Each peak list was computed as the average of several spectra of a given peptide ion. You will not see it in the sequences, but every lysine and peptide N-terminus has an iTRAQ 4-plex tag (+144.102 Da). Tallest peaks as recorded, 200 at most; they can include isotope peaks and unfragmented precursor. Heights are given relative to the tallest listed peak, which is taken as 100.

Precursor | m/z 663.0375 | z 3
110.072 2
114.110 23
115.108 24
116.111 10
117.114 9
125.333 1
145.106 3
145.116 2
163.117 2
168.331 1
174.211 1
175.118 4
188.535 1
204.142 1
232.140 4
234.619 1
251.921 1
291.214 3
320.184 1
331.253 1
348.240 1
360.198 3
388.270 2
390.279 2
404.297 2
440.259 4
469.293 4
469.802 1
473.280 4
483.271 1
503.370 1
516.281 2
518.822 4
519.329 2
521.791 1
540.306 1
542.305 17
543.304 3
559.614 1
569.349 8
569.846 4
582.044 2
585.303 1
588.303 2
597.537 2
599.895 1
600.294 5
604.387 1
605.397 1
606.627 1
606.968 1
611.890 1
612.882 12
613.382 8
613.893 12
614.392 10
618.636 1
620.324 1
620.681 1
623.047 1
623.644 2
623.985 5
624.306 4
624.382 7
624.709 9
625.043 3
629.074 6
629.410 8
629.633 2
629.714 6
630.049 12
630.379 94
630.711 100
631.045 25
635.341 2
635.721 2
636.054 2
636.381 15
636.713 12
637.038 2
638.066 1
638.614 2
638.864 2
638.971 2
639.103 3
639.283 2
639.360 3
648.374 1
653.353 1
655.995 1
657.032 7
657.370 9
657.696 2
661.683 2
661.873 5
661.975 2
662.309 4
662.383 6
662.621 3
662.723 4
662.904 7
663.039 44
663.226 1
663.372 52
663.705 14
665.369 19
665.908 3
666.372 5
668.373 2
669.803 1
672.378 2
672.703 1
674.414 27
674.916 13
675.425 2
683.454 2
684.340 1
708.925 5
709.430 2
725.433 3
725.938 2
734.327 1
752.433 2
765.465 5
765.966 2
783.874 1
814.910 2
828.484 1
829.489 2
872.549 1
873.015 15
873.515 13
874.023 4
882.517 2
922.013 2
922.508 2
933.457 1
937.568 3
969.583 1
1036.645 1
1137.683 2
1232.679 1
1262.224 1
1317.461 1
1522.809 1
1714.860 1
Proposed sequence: SQLS(ph)PLTVKPQPPAR
P(correct): 0.99
Elemental formula: C80[13C]6H148N23[15N]2O26P; Monoisotopic mass: 1986.0907 Da; Intensity explained: 68%; Protein: Tetratricopeptide repeat protein 28 (Ttc28, Q80XJ3); Organism: Mus musculus
What each peak is:
p-H3PO4³⁺+i: 630.711
p-H3PO4³⁺: 630.379
p³⁺+i: 663.372
p³⁺: 663.039
y11²⁺: 674.414
p-H3PO4³⁺+2i: 631.045
reporter: 115.108
reporter: 114.110
y6: 665.369
b4-H3PO4: 542.305
p³⁺+2i: 663.705
y11²⁺+i: 674.916
b9-H3PO4²⁺: 612.882
reporter: 116.111
p-H2O³⁺+i: 657.370
reporter: 117.114
b9-H3PO4²⁺+i: 613.382
y9²⁺: 569.349
p-H2O³⁺: 657.032
y13-H3PO4²⁺: 765.465
y6+i: 666.372
y12-H3PO4²⁺: 708.925
y7²⁺: 469.293
y1: 175.118
b3: 473.280
y8²⁺: 518.822
b1: 232.140
y9²⁺+i: 569.846
y4: 440.259
cleaved tag: 145.106
y13³⁺: 543.304
b5-H3PO4: 639.360
b2: 360.198
b11-H3PO4²⁺: 725.433
y11-NH3²⁺: 665.908
y7: 937.568
y14-H3PO4²⁺: 829.489
internal PLTVK: 683.454
y12-H3PO4²⁺+i: 709.430
y8²⁺+i: 519.329
y11²⁺+2i: 675.425
y13-H3PO4²⁺+i: 765.966
p-H2O³⁺+2i: 657.696
y9: 1137.683
b6-H3PO4: 752.433
b11-H3PO4²⁺+i: 725.938
b7-H2O: 933.457
y7²⁺+i: 469.802
y8: 1036.645
b9-NH3²⁺: 653.353

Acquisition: Organism of origin: Mus musculus. Frag. method: HCD.